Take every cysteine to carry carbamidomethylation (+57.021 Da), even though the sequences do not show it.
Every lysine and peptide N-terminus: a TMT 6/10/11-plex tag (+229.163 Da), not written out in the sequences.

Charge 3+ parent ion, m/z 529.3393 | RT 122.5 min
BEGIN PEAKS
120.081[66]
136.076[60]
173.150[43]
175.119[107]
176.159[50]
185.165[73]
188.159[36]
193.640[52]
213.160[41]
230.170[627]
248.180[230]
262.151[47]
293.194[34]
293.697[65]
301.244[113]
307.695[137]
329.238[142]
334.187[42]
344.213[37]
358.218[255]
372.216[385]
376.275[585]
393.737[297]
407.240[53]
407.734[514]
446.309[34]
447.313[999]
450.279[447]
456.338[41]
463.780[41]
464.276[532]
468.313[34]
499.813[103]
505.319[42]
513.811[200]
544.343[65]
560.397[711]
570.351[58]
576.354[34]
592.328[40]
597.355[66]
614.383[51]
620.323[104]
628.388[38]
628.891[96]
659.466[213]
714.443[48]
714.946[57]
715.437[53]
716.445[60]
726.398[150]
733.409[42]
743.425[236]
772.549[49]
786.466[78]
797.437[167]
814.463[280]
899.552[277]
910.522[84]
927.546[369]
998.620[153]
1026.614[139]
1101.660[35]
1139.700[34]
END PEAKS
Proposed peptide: RVEEALVLAK
Confidence in the match: high, 99%
Mods: only the fixed ones
Calculated mass: 1584.9969 Da
Error: -0.5 ppm
Matched intensity: 70%
Bond coverage: 8 of 9
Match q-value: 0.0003
Protein match: Transforming growth factor-beta receptor-associated protein 1 (TGFBRAP1, Q8WUH2)
Protein positions: 325-334
Observed mass: 1584.996 Da
Order not shown by the fragments: V2-E3
Fragment assignments: 376.28 -> y1, 447.31 -> y2, 560.40 -> y3, 659.47 -> y4, 772.55 -> y5, 193.64 -> b1^2, 614.38 -> b3, 307.70 -> b3^2, 743.43 -> b4, 372.22 -> b4^2, 814.46 -> b5, 407.73 -> b5^2, 927.55 -> b6, 464.28 -> b6^2, 1026.61 -> b7, 513.81 -> b7^2, 1139.70 -> b8, 570.35 -> b8^2, 468.31 -> b2-NH3, 597.36 -> b3-NH3, 726.40 -> b4-NH3, 797.44 -> b5-NH3, 910.52 -> b6-NH3, 786.47 -> a5, 899.55 -> a6, 998.62 -> a7, 185.17 -> internal-LV-CO, 213.16 -> internal-LV, 230.17 -> tag ion

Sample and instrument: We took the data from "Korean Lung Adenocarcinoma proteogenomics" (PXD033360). Sample species: Homo sapiens. Conditions of this sample: material: lung tissue; clinical group: never-smoker lung adenocarcinoma without EGFR or ALK alteration; extract: tryptic peptides, high-pH reversed-phase fraction, global proteome; fraction: 6. Enzymatic digestion was performed using trypsin. Run on Q Exactive, fragmented with HCD.